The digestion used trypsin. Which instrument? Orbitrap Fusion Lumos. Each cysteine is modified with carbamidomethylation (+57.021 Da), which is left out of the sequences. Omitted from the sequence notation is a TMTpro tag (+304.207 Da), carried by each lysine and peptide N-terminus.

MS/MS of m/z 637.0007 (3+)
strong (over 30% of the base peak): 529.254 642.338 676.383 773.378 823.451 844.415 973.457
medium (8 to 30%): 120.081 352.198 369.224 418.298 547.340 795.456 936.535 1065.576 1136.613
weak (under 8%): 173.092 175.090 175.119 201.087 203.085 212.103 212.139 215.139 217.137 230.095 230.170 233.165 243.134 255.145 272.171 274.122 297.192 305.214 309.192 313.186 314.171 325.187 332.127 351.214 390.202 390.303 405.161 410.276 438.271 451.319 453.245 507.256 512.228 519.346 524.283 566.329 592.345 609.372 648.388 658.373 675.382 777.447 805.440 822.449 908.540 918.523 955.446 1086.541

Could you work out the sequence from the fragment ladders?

A precursor at m/z 637.0007 with charge 3+ means a neutral mass of 1907.980 Da.

y series (read from the C-terminus; start 19.018, water plus a proton):
y1 175.119: +156.101 = R
y2 272.171: +97.052 = P
y3 369.224: +97.053 = P
y4 529.254: +160.030 = C(+57.02)
y5 642.338: +113.084 = L/I
y6 773.378: +131.040 = M
y7 844.415: +71.037 = A
y8 973.457: +129.042 = E
y9 1086.541: +113.084 = L/I
Last y ion to MH+: 822.45 = an open gap

b ladder from the N-terminus, baseline proton = 1.007:
b1 418.298: +417.291 = L/I with the terminal +304.21
b2 547.340: +129.042 = E
b3 676.383: +129.043 = E
b4 823.451: +147.068 = F
b5 936.535: +113.084 = L/I
b6 1065.576: +129.041 = E
b7 1136.613: +71.037 = A

Matched to IEEFLEAMLCPPR, 1907.981 Da calc. These steps cannot tell L from I.

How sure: near certain
Fragment matches:
120.081  imm F
173.092  int. EA-CO
175.090  int. AM-CO
175.119  y1
201.087  int. EA
203.085  int. AM
215.139  int. LE-CO
243.134  int. LE
255.145  y2-NH3
272.171  y2
274.122  int. LC
305.214  tag ion
314.171  int. LEA
332.127  int. EAM
351.214  y3-H2O
352.198  y3-NH3
369.224  y3
390.202  int. EFL
390.303  a1
405.161  int. MLC
418.298  b1
512.228  y4-NH3
519.346  a2
529.254  y4
547.340  b2
642.338  y5
648.388  a3
658.373  b3-H2O
676.383  b3
773.378  y6
795.456  a4
805.440  b4-H2O
823.451  b4
844.415  y7
908.540  a5
918.523  b5-H2O
936.535  b5
955.446  y8-H2O
973.457  y8
1065.576  b6
1086.541  y9
1136.613  b7